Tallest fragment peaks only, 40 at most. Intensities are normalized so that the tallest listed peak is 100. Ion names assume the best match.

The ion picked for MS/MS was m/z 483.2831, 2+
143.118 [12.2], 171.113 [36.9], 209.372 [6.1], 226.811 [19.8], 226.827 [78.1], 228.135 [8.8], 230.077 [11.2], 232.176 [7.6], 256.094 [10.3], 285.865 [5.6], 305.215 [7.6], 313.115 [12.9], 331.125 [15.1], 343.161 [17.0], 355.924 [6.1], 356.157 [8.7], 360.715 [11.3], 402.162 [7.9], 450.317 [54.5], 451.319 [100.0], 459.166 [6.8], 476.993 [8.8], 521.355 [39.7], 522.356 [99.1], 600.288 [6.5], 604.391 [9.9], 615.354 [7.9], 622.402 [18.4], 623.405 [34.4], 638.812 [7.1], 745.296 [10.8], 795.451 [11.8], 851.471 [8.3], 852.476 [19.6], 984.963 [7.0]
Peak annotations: [(451.319, "y1"), (522.356, "y2"), (623.405, "y3"), (795.451, "y5"), (852.476, "y6"), (171.113, "b2"), (228.135, "b3"), (343.161, "b4"), (360.715, "y4-H2O^2"), (143.118, "a2"), (230.077, "GGD internal"), (331.125, "GGDT internal"), (305.215, "tag ion")]
Proposed sequence: LGGDTAK[TMTpro], 0.99
PTMs: a TMTpro tag on K7; Molecular formula: C35[13C]7H73N9[15N]2O14; Theoretical neutral mass: 964.5514 Da; Precursor error: +0.3 ppm; Matched intensity: 52%; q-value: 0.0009; Neutral mass: 964.552 Da; Stretches of unproven order: none

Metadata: Cleavage enzyme: trypsin. Instrument of acquisition: Orbitrap Fusion Lumos.